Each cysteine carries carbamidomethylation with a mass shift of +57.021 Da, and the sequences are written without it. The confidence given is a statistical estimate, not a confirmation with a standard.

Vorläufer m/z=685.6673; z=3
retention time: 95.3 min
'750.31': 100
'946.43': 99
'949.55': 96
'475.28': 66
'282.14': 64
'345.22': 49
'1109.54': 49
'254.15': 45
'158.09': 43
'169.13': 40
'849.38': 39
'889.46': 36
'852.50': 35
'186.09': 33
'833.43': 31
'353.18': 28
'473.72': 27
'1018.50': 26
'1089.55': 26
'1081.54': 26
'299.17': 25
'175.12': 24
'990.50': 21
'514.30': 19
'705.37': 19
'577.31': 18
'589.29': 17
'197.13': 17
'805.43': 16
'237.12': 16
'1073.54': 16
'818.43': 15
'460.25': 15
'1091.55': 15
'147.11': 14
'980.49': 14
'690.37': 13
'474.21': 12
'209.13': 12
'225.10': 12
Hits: no confident match
Precursor neutral mass: 2053.980 Da

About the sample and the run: Origin (species): Mus musculus. Experimental condition: genotype: wild type. Proteolysis was carried out with trypsin. The mass spectrometer used was Q Exactive Plus, with HCD as the fragmentation method.